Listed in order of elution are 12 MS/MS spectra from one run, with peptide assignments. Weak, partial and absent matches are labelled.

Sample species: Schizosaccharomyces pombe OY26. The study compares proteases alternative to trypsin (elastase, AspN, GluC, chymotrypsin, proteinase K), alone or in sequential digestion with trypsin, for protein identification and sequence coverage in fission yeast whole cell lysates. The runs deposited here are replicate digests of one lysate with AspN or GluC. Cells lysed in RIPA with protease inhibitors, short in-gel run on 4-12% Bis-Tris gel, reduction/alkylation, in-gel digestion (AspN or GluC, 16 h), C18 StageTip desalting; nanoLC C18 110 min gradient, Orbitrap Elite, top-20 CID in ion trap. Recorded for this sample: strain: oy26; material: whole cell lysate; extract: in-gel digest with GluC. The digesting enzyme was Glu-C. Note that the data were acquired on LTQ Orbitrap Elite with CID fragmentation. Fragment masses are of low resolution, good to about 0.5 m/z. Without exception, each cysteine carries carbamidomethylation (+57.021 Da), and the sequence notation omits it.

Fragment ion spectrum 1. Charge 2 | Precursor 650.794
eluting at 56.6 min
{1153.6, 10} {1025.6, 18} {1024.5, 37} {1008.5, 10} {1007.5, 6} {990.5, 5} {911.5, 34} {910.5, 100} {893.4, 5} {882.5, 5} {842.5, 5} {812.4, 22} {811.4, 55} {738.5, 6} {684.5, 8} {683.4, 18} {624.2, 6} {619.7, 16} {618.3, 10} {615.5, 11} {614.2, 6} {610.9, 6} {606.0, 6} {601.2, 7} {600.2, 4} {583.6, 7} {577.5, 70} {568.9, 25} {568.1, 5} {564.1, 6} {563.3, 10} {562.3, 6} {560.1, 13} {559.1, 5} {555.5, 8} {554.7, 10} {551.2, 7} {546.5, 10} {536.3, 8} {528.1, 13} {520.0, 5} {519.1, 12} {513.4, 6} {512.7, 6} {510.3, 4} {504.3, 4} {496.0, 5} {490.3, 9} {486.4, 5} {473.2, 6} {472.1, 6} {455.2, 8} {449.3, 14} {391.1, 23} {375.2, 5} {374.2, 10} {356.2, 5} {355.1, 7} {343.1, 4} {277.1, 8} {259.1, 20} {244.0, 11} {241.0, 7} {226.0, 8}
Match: YERSFQVNEE (confidence 99%)
Source protein: Zinc finger chaperone zpr1 (zpr1, O13724)
Protein's organism: Schizosaccharomyces pombe
Residues the ladder does not order: Y1-E2
Fragment annotation: y2-H2O = 259.1; y2 = 277.1; y3 = 391.1; b3 = 449.3; y4-H2O = 472.1; y4 = 490.3; b4-NH3 = 519.1; b4-NH3 isotope = 520.0; b4 = 536.3; b9^2 = 577.5; y5-H2O = 600.2; y5-NH3 = 601.2; y5 = 618.3; b5 = 683.4; b5 isotope = 684.5; b6 = 811.4; b6 isotope = 812.4; a7 = 882.5; b7-NH3 = 893.4; b7 = 910.5; b7 isotope = 911.5; y8-H2O = 990.5; b8-NH3 = 1007.5; y8 = 1008.5; b8 = 1024.5; b8 isotope = 1025.6; b9 = 1153.6

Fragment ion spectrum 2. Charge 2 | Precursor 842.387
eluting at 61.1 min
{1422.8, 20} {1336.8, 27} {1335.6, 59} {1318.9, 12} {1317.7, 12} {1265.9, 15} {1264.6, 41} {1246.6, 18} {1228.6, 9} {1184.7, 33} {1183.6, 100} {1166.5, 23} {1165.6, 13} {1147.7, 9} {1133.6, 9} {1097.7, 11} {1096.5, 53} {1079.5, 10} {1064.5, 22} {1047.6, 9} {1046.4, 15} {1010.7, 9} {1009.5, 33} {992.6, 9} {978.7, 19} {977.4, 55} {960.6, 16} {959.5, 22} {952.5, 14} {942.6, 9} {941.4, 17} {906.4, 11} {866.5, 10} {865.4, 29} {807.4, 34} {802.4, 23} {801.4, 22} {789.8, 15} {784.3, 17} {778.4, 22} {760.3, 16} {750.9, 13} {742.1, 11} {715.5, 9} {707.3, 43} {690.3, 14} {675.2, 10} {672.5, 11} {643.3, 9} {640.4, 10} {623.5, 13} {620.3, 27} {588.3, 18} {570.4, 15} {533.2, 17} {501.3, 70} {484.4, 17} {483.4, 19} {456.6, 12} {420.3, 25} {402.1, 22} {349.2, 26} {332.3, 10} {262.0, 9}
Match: VTSNVSSGSSASSLASNE (confidence 99%)
Source protein: CUE domain-containing protein 4, mitochondrial (SPCC4G3.13c, P87238)
Protein's organism: Schizosaccharomyces pombe
Residues the ladder does not order: V1-N4, N17-E18
Fragment annotation: y2 = 262.0; y3 = 349.2; b4 = 402.1; y4 = 420.3; b5-H2O = 483.4; b5 = 501.3; y5 = 533.2; b6 = 588.3; y6 = 620.3; b7 = 675.2; y7-NH3 = 690.3; y7 = 707.3; y8 = 778.4; b9-H2O = 801.4; b9-NH3 = 802.4; y9 = 865.4; y9 isotope = 866.5; b10 = 906.4; y10 = 952.5; b11-H2O = 959.5; b11-H2O isotope = 960.6; b11 = 977.4; y11 = 1009.5; y11 isotope = 1010.7; b12 = 1064.5; y12 = 1096.5; b13-H2O = 1133.6; y13 = 1183.6; y13 isotope = 1184.7; b14-H2O = 1246.6; b14 = 1264.6; b15-H2O = 1317.7; b15 = 1335.6; b16 = 1422.8

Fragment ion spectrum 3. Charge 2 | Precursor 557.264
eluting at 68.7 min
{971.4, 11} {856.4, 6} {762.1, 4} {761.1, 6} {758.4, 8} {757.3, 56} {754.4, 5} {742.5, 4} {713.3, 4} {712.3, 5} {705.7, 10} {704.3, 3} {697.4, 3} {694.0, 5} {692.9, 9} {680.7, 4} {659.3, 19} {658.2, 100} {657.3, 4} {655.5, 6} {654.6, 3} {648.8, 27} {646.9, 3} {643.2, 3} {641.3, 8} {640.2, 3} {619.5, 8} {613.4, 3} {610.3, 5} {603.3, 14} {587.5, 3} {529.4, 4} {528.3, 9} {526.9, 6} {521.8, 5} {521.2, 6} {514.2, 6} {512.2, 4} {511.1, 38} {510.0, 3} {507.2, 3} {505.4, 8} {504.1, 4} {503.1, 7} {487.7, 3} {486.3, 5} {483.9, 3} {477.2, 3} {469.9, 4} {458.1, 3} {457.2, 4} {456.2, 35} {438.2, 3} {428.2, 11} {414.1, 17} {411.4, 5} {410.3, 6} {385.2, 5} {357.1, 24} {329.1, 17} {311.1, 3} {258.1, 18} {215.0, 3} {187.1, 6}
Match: AADVVFPHEE (confidence 99%)
Source protein: Chitin synthase regulatory factor 4 (chr4, O94614)
Protein's organism: Schizosaccharomyces pombe
Residues the ladder does not order: H8-E10
Fragment annotation: b3 = 258.1; a4 = 329.1; b4 = 357.1; y3 = 414.1; a5 = 428.2; b5-H2O = 438.2; b5 = 456.2; b5 isotope = 457.2; y4 = 511.1; y4 isotope = 512.2; b6 = 603.3; y5-H2O = 640.2; y5 = 658.2; y5 isotope = 659.3; y6 = 757.3; y6 isotope = 758.4; y7 = 856.4; y8 = 971.4

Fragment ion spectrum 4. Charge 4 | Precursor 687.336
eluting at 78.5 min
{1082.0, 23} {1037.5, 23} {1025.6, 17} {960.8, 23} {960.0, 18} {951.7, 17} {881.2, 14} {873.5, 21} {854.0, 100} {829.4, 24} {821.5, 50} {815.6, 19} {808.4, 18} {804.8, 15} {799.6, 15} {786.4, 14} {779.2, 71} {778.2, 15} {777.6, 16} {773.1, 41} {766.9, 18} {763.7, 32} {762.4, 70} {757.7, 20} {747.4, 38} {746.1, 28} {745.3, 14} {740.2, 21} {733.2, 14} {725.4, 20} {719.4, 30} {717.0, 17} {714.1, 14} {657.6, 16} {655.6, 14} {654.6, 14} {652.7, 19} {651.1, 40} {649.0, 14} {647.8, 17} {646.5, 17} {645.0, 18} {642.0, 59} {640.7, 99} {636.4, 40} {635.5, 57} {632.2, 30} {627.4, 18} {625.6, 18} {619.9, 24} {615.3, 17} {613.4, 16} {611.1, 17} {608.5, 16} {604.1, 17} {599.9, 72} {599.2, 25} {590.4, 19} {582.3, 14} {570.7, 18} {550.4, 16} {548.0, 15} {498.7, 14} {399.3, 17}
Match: TSPKGIIMSAVRNHGCFQYSLHNE (confidence 99%)
Source protein: 3'(2'),5'-bisphosphate nucleotidase (tol1, O94505)
Protein's organism: Schizosaccharomyces pombe
Residues the ladder does not order: T1-P3, K4-I6, S9-A10, V11-H14, G15-C16, F17-Q18, S20-L21, H22-E24
Fragment annotation: y3 = 399.3; y5 = 599.2; y16^3 = 640.7; b14^2 = 747.4; y6 = 762.4; y21^3 = 821.5; y14^2 = 881.2; y16^2 = 960.0; y17^2 = 1025.6; y8 = 1037.5; y18^2 = 1082.0

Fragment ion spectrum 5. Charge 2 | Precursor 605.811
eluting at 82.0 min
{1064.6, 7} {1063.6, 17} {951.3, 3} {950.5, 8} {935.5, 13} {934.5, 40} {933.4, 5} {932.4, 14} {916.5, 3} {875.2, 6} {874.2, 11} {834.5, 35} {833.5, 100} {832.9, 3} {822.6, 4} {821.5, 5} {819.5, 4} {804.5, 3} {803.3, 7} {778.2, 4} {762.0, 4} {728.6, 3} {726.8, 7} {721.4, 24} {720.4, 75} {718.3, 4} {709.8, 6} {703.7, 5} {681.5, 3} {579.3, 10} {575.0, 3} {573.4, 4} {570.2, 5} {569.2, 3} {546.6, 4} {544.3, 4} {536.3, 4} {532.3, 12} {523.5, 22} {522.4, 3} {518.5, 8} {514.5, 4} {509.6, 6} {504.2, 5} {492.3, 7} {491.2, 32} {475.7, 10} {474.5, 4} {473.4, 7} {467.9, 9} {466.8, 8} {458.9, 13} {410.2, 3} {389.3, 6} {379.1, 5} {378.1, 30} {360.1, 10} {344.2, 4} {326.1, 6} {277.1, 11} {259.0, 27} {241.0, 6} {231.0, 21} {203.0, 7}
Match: MTRFAIITEE (confidence 99%)
Source protein: Alcohol dehydrogenase 4 (adh4, Q09669)
Protein's organism: Schizosaccharomyces pombe
Residues the ladder does not order: M1-R3, A5-I6
Fragment annotation: y2-H2O = 259.0; y2 = 277.1; y3-H2O = 360.1; y3 = 378.1; y3 isotope = 379.1; b3 = 389.3; b8-H2O^2 = 458.9; b8^2 = 467.9; y4 = 491.2; y4 isotope = 492.3; b9^2 = 532.3; b4 = 536.3; a5 = 579.3; b6 = 720.4; b6 isotope = 721.4; b7 = 833.5; b7 isotope = 834.5; b8-H2O = 916.5; b8 = 934.5; b8 isotope = 935.5; b9 = 1063.6; b9 isotope = 1064.6

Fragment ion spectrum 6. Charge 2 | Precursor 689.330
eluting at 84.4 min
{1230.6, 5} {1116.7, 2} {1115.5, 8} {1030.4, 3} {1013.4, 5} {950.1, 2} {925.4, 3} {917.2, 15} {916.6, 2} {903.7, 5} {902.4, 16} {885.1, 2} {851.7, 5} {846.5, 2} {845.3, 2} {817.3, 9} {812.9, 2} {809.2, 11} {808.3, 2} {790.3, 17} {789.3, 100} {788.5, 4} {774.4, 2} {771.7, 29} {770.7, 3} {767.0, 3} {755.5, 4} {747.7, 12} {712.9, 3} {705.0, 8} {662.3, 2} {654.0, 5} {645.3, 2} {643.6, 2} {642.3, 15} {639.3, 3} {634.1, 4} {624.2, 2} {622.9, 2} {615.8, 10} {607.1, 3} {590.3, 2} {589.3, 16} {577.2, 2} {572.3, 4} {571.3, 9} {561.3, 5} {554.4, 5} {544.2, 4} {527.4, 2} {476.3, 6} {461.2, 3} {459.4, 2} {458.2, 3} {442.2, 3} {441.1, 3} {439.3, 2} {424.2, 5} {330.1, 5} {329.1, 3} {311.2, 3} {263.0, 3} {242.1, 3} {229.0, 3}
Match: FSIQIPDKDADE (confidence 99%)
Source protein: Putative acyl carrier protein, mitochondrial (SPAC4H3.09, Q10217)
Protein's organism: Schizosaccharomyces pombe
Residues the ladder does not order: F1-I3, P6-D7, K8-A10, D11-E12
Fragment annotation: y2 = 263.0; b3-H2O = 330.1; b4-H2O = 458.2; b4 = 476.3; a5 = 561.3; b5-H2O = 571.3; y5 = 577.2; b5 = 589.3; b5 isotope = 590.3; y11^2 or b11^2 = 615.8; y7 = 789.3; y7 isotope = 790.3; y8 = 902.4; y9-NH3 = 1013.4; y9 = 1030.4; b10 = 1115.5; b10 isotope = 1116.7

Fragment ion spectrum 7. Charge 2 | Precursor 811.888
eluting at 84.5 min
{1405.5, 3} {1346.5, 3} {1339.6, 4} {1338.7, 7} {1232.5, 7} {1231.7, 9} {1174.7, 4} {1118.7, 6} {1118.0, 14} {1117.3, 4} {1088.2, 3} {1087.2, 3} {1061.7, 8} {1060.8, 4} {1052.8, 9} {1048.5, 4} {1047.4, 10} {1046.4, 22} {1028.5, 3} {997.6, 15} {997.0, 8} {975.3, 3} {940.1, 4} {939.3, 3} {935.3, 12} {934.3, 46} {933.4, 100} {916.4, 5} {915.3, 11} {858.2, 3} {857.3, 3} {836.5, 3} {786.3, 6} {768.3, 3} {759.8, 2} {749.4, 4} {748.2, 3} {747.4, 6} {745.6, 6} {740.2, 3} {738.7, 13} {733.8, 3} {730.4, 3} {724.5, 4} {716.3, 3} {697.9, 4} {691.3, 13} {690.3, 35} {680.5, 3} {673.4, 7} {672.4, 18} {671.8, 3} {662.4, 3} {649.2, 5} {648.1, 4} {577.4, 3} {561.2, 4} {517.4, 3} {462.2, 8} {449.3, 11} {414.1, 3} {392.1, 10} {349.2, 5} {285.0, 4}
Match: (ac)-SVYGKIPSTSFEHE (confidence 99%)
Source protein: Trehalose-phosphatase (tpp1, P78875)
Protein's organism: Schizosaccharomyces pombe
Residues the ladder does not order: P7-T9, H13-E14
Fragment annotation: y2 = 285.0; b3 = 392.1; y3 = 414.1; b4 = 449.3; y4 = 561.2; b5 = 577.4; y5 = 648.1; a6 = 662.4; b6-H2O = 672.4; b6 = 690.3; b6 isotope = 691.3; y12^2 = 697.9; b13^2 or y13-H2O^2 = 738.7; y13^2 = 747.4; y8-H2O = 915.3; y8-H2O isotope = 916.4; y8 = 933.4; y8 isotope = 934.3; b9 = 975.3; y9-H2O = 1028.5; y9 = 1046.4; y9 isotope = 1047.4; y11 = 1231.7; y11 isotope = 1232.5; b12 = 1338.7; b12 isotope = 1339.6

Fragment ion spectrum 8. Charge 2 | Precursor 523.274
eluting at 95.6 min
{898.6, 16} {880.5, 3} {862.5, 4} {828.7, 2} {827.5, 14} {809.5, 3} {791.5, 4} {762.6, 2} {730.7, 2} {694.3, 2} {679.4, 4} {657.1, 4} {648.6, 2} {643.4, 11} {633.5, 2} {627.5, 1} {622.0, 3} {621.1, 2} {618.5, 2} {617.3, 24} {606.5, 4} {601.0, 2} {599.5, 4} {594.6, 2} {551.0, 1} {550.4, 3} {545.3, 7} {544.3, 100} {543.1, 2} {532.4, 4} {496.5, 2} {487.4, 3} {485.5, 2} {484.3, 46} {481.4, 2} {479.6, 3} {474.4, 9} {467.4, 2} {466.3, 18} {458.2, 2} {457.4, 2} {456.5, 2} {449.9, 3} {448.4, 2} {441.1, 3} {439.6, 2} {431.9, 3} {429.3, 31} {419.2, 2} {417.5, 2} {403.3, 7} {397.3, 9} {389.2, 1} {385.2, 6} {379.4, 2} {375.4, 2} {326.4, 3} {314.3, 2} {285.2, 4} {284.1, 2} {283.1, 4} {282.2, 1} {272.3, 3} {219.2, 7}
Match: TSTIVDPLAE (confidence 99%)
Source protein: 1,3-beta-glucanosyltransferase gas2 (gas2, Q9USU5)
Protein's organism: Schizosaccharomyces pombe
Residues the ladder does not order: T1-I4, P7-L8
Fragment annotation: y2 = 219.2; b3-H2O = 272.3; b4 = 403.3; y4 = 429.3; a5 = 474.4; b5-H2O = 484.3; b5-H2O isotope = 485.5; y5 = 544.3; y5 isotope = 545.3; b6 = 617.3; b6 isotope = 618.5; y6 = 643.4; b8-H2O = 809.5; b8 = 827.5; b8 isotope = 828.7; b9-H2O = 880.5; b9 = 898.6

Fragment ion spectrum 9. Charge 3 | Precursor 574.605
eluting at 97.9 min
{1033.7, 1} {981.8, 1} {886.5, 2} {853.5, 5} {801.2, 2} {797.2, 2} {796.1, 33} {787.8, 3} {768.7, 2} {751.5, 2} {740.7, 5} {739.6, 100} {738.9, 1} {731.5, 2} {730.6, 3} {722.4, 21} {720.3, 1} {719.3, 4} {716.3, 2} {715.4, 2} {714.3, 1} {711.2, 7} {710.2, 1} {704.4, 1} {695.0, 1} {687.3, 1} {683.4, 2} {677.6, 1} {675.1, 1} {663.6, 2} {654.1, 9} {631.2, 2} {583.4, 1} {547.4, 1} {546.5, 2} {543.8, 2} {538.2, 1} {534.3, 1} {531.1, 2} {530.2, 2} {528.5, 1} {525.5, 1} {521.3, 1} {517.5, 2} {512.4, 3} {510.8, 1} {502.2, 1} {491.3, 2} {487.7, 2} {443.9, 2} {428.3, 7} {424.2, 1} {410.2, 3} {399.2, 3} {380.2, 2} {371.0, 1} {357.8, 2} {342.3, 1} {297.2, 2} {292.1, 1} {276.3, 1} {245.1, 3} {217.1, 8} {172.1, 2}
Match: MLGNWSFGDYFKKE (confidence 99%)
Source protein: Alanine--tRNA ligase (ala1, O13914)
Protein's organism: Schizosaccharomyces pombe
Residues the ladder does not order: W5-F7, G8-K13
Fragment annotation: a2 = 217.1; b2 = 245.1; b4-NH3 = 399.2; y10^2 = 654.1; y11^2 = 711.2; y12^2 = 739.6; b13^2 = 787.8; y13^2 = 796.1; y7 = 886.5

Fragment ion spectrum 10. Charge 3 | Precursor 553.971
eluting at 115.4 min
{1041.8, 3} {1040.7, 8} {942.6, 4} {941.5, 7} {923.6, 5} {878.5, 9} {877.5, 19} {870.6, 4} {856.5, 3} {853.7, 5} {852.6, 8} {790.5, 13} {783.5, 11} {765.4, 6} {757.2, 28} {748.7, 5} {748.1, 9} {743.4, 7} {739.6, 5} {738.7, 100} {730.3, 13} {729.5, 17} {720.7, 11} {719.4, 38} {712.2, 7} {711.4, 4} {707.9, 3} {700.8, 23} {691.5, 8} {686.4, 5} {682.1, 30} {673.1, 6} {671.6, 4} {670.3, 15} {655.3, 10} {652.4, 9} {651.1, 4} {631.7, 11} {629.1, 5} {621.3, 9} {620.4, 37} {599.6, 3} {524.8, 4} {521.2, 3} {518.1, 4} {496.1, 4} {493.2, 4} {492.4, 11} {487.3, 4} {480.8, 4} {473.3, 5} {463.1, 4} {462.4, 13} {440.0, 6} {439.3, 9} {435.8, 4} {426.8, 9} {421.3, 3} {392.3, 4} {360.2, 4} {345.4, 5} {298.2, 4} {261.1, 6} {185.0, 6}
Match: ALLTGDVLSAVKACLE (confidence 99%)
Source protein: Protein transport protein sec31 (sec31, O13637)
Protein's organism: Schizosaccharomyces pombe
Residues the ladder does not order: A1-L2, G5-V7
Fragment annotation: y2 = 261.1; b3 = 298.2; y6^2 = 360.2; b8^2 = 392.3; y3 = 421.3; b9-H2O^2 = 426.8; b9^2 = 435.8; y8^2 = 439.3; b10-H2O^2 = 462.4; y4 = 492.4; y4 isotope = 493.2; y5 = 620.4; y5 isotope = 621.3; y12^2 = 631.7; b7-H2O = 652.4; b7 = 670.3; y13^2 = 682.1; b14-H2O^2 = 691.5; b14^2 = 700.8; y6 = 719.4; y14-H2O^2 = 729.5; y14^2 = 738.7; b15-H2O^2 = 748.1; b15^2 = 757.2; b8 = 783.5; y7 = 790.5; b9-H2O = 852.6; b9-H2O isotope = 853.7; b9 = 870.6; y8 = 877.5; y8 isotope = 878.5; b10-H2O = 923.6; b11 = 1040.7; b11 isotope = 1041.8

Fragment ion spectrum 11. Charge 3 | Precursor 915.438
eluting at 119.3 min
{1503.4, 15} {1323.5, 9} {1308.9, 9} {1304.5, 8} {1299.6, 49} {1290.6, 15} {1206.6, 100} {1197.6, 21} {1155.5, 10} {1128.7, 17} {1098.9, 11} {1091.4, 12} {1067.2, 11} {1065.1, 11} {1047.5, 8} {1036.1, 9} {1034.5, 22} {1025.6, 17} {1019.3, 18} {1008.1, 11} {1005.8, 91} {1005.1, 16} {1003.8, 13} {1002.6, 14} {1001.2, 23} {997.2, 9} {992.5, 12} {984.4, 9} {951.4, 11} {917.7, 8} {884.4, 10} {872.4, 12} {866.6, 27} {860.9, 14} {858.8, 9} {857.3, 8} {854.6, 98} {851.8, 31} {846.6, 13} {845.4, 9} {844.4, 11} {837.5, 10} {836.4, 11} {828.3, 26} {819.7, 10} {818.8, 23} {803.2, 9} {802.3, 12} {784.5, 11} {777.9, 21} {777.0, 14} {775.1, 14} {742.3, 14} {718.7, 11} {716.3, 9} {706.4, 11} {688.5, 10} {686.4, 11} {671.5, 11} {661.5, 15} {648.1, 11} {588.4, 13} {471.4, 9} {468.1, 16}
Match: ITDSAAGSVDPNVLAAATAGQVGENTWE (confidence 60%)
Fragment annotation: b15^2 = 706.4; b9 = 802.3; b19-H2O^2 = 854.6; b10 = 917.7; b22^2 = 1005.8; y9 = 1019.3; b24^2 = 1098.9; b12 = 1128.7; b25^2 = 1155.5

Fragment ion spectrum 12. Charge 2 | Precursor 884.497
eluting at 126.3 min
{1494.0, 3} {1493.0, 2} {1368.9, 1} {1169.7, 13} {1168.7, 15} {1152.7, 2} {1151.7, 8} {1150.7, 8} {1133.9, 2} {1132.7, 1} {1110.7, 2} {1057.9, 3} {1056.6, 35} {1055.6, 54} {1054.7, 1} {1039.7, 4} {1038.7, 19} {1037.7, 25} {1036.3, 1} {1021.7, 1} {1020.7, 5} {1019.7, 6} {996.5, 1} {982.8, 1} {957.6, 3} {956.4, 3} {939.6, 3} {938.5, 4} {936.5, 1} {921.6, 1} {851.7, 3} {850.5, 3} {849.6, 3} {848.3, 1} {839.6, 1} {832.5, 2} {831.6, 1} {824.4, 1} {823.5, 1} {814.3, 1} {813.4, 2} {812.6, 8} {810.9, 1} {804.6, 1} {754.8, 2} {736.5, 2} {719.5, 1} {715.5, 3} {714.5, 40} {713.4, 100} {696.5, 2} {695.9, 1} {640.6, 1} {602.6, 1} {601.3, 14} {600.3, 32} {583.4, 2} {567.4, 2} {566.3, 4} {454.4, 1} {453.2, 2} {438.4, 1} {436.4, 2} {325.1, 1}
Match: LTSVGSLNLAVLPNLQE (confidence 90%)
Source protein: Cell wall protein ecm33 (ecm33, O13960)
Protein's organism: Schizosaccharomyces pombe
Residues the ladder does not order: L1-L7, N8-A10, P13-E17
Fragment annotation: y5-NH3 = 583.4; y5 = 600.3; y5 isotope = 601.3; y6-NH3 = 696.5; y6 = 713.4; y6 isotope = 714.5; y7 = 812.6; y7 isotope = 813.4; b10-H2O = 938.5; b10 = 956.4; b11-H2O = 1037.7; b11 = 1055.6; b11 isotope = 1056.6; y10 = 1110.7; b12-H2O = 1150.7; b12-NH3 = 1151.7; b12-NH3 isotope = 1152.7; b12 = 1168.7; b12 isotope = 1169.7